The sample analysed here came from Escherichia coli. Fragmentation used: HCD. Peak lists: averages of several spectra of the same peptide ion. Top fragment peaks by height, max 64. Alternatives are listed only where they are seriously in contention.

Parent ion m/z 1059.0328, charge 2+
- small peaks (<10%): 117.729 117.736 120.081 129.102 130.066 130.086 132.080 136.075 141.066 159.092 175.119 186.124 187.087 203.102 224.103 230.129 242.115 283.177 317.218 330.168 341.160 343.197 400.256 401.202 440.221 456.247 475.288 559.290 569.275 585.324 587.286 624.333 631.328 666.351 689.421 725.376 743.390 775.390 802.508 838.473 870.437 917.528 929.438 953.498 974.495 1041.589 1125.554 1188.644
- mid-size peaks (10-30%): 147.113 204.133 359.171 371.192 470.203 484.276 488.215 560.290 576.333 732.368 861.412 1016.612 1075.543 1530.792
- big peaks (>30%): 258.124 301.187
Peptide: AWTEVGGDLLTIETAC[Carbamidomethyl]VPGK
Match confidence: 99%
Modified residues: carbamidomethylation on C16
Chemical formula: C93H149N23O31S
Calculated mass: 2116.0511 Da
From protein: Lon protease (lon, P0A9M0)
Protein positions: 602-621
Species: Escherichia coli
Residues the ladder does not order: A1-W2, G6-L9
Assignments:
ion	m/z
y1-H2O+	129.102
y1-NH3+	130.086
y1+	147.113
immonium W	159.092
y2-H2O+	186.124
y2+	204.133
a2+	230.129
b2+	258.124
y3-H2O+	283.177
y3+	301.187
TEV internal	330.168
b3-H2O+	341.160
b3+	359.171
y4+	400.256
b4-H2O+	470.203
b4+	488.215
a5+	559.290
y5+	560.290
b5-H2O+	569.275
b5+	587.286
y6+	631.328
y7+	732.368
y8+	861.412
b9+	929.438
y9+	974.495
y10+	1075.543
b11-H2O+	1125.554
y11+	1188.644
y15+	1530.792